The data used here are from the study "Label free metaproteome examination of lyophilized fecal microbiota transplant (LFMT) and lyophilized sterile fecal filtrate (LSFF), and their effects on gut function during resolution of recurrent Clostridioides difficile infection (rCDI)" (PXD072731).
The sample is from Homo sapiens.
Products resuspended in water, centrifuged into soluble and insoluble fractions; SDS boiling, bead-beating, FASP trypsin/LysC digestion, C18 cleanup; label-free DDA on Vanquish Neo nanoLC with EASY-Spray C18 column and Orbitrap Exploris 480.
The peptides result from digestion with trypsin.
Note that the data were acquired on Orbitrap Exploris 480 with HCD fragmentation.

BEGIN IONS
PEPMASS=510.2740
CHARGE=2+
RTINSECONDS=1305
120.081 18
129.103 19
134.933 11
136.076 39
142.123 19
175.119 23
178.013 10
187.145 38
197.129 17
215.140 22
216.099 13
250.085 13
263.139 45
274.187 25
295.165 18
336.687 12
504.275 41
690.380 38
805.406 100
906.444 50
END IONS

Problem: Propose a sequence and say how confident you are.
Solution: LTDSVTEVR (99%)

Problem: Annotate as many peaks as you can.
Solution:
y(1): 175.12
y(2): 274.19
y(4): 504.28
y(6): 690.38
y(7): 805.41
b(2): 215.14
y(6)-H2O²⁺: 336.69
b(2)-H2O: 197.13
a(2): 187.15

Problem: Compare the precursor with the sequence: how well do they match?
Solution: Expected m/z 510.2720; deviation +3.9 ppm.

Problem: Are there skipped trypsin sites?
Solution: No missed cleavages.

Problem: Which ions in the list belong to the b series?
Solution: b2.

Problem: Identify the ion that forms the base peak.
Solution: m/z 805.406 is due to y(7), that is, the last 7 residues (DSVTEVR), charge 1+.